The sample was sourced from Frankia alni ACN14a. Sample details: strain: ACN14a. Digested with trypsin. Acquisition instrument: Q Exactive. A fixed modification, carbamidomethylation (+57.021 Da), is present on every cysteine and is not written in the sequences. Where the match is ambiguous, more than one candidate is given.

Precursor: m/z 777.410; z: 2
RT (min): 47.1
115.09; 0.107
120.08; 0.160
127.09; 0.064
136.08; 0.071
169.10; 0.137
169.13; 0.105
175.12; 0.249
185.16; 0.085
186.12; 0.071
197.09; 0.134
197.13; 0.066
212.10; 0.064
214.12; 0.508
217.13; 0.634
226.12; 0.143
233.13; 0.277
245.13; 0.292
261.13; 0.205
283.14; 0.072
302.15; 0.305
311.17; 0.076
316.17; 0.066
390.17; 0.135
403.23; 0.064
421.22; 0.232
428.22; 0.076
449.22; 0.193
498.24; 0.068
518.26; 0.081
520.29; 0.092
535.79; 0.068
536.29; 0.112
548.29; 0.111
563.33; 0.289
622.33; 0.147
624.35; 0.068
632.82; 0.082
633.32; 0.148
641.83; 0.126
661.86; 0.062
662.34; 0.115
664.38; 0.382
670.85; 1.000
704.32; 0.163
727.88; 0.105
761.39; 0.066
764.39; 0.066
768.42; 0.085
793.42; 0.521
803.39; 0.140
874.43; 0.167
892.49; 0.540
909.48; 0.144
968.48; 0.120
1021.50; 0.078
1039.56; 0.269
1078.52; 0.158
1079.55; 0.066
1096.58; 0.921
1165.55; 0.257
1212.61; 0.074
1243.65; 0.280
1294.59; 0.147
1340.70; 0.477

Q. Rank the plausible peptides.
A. VNPFGFVETPYRK (0.99)

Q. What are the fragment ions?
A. y_4 563.33, y_5 664.38, y_6 793.42, y_7 892.49, y_8 1039.56, y_9 1096.58, y_10 1243.65, y_10++ 622.33, y_11 1340.70, y_11++ 670.85, y_12++ 727.88, b_2 214.12, b_3 311.17, b_7 761.39, y_9-NH3 1079.55, b_2-NH3 197.09, b_5-NH3 498.24, a_2 186.12, NP internal 212.10, PF-CO internal 217.13, PF internal 245.13, PFG internal 302.15, PFGF internal 449.22, PFGFV internal 548.29, imm. F 120.08, imm. Y 136.08

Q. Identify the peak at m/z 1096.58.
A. m/z 1096.58 is y_9: the last 9 residues (GFVETPYRK), charge 1+.

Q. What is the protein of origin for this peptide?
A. DNA-directed RNA polymerase subunit beta (rpoB, Q0RRT0), residues 472 to 484.